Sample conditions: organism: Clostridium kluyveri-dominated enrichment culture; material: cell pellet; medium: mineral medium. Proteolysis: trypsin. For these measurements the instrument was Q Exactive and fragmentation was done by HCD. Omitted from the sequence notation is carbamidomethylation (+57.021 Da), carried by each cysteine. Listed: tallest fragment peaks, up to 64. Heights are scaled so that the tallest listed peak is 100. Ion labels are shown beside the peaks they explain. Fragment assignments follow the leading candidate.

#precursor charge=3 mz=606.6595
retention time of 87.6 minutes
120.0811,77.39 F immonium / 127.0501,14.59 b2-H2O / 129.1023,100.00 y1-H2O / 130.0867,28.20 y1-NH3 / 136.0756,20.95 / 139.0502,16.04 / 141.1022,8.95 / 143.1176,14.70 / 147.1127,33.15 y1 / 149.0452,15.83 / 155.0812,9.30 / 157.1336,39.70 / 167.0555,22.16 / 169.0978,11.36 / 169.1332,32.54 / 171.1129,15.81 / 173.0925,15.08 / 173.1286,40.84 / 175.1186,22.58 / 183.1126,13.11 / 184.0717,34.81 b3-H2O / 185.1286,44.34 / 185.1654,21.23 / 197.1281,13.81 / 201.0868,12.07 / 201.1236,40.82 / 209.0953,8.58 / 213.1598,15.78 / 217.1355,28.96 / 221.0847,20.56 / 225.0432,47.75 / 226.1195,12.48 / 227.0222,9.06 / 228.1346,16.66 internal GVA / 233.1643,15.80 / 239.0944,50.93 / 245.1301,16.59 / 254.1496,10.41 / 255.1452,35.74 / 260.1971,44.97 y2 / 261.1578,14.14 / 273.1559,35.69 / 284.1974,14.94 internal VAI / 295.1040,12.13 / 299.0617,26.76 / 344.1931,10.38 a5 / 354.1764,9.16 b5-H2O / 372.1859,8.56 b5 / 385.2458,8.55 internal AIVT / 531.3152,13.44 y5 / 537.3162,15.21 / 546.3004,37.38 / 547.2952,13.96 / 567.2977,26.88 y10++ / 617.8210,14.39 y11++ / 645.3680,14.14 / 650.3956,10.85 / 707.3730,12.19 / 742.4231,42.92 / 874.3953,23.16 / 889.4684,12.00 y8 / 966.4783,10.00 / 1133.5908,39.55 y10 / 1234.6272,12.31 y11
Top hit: GSGVAIVTPFN(+0.98)DKGVDLK (0.85)
Modifications: deamidation on N11 | Formula: C81H132N20O27 | Monoisotopic mass: 1816.9571 Da